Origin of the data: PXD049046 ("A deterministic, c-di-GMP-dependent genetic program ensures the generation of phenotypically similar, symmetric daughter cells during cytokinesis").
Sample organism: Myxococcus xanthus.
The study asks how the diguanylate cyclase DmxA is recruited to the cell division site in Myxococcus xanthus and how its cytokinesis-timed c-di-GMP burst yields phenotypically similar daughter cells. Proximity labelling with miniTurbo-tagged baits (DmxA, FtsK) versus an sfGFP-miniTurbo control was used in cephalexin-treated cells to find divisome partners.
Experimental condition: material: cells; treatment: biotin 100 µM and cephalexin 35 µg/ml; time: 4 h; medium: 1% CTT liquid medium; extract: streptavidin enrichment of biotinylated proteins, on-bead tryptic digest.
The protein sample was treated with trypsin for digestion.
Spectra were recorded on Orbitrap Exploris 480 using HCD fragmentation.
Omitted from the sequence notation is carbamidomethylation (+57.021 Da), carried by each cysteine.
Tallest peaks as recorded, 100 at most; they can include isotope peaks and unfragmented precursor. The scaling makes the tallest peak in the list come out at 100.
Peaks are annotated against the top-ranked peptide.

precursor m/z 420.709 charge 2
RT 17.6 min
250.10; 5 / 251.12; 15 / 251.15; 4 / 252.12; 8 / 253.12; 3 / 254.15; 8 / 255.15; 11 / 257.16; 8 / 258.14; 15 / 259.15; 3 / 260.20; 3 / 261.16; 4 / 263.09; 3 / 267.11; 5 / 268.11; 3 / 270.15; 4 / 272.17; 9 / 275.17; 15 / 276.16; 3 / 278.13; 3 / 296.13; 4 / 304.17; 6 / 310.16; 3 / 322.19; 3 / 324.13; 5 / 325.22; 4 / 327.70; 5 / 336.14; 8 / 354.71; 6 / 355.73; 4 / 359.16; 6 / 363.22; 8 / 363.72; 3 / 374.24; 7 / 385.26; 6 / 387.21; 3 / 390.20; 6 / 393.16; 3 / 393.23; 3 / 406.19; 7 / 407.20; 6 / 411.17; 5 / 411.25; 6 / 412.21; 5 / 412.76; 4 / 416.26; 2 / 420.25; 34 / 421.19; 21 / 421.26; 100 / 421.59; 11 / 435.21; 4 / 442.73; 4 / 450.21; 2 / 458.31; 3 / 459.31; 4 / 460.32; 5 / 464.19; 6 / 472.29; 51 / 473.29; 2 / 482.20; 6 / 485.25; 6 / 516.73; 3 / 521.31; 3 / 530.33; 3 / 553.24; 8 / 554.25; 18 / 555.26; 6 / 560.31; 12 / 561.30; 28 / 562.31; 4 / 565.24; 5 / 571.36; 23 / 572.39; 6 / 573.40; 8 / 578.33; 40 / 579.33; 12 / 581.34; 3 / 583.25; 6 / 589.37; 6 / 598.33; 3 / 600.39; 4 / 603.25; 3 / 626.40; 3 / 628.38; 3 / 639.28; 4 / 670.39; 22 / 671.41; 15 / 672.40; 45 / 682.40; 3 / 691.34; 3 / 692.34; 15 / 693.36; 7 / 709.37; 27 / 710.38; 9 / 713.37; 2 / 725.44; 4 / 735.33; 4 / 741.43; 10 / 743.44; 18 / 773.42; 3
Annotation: 578.33 y5, 561.30 y5-17, 709.37 y6, 692.34 y6-17, 275.17 y2, 258.14 y2-17, 579.33 y5 iso1, 710.38 y6 iso1, 257.16 y2-18, 374.24 y3, 304.17 internal-GFV, 261.16 y4(2+), 562.31 y5-17 iso1, 435.21 internal-MGFV, 259.15 y2-17 iso1, 521.31 y4, 263.09 b2
Putative peptide: MMGFVQK, very strong, 99%
Modified residues: none; Monoisotopic mass: 839.4034 Da; Source protein: Acyl carrier protein (BHS09_21170, A0A4Y6AJL4); Residues: 46-52; Protein's organism: Myxococcus xanthus
Probable second peptide in the scan: FMGINEK, 2+, precursor 419.71. Ions: 276.16 y2, 336.14 b3, 390.20 y3, 560.31 y5, 691.34 y6